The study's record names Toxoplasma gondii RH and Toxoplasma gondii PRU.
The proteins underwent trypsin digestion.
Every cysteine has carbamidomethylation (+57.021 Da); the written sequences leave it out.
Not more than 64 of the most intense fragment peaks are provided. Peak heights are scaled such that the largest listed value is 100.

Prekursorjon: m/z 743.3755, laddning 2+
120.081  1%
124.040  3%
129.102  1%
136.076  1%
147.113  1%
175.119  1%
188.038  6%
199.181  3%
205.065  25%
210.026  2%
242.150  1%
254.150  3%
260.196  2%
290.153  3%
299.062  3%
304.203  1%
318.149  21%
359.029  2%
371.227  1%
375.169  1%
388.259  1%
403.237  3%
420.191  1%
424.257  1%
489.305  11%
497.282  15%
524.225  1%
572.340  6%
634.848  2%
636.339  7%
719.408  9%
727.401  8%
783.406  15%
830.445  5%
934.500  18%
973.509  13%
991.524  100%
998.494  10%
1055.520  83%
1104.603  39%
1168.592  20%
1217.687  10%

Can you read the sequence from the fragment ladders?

The precursor at m/z 743.3755 with charge 2+ has a neutral mass of 1484.736 Da.

The y ladder begins at 19.018 (water plus a proton) and is read from the C-terminus:
y1 147.113: +128.095 = K
y2 260.196: +113.083 = L/I
y3 388.259: +128.063 = Q
y4 489.305: +101.046 = T
y5 636.339: +147.034 = M(+15.99)
y6 783.406: +147.067 = F
y8 998.494: +215.088 = maybe N + T, or Q + S; order not shown
y9 1055.520: +57.026 = G
y10 1168.592: +113.072 = L/I
From the final y ion to the full peptide (MH+): 317.15 = a gap, left open

b series, N-terminal end first, starting from the mass of a proton (1.007):
b2 205.065: +204.058 = maybe G + M(+15.99); order not shown
b3 318.149: +113.084 = L/I

These singly charged ions give only part of the sequence: [204.058]LLG[215.088]FM(ox)TQLK. Mass does not tell L from I, so L stands for either.

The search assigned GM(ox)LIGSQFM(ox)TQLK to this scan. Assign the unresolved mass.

GM(ox) accounts for the 204.058 gap (calc. 204.057).
SQ accounts for the 215.088 gap (calc. 215.091).
Calculated mass 1484.737 Da; observed 1484.736 Da.

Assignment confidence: very strong
What each peak is: y(1) 147.113; y(2) 260.196; y(3) 388.259; y(4) 489.305; y(5) 636.339; y(6) 783.406; y(8) 998.494; y(9) 1055.520; y(10) 1168.592; b(2) 205.065; b(3) 318.149; y(1)-H2O 129.102; y(3)-NH3 371.227; y(5)-CH4SO 572.340; y(6)-CH4SO 719.408; y(8)-CH4SO 934.500; y(9)-CH4SO 991.524; y(10)-CH4SO 1104.603; y(11)-CH4SO 1217.687; b(3)-CH4SO 254.150; b(5)-CH4SO 424.257; a(3) 290.153; QL internal 242.150; GSQF internal 420.191; Imm-F 120.081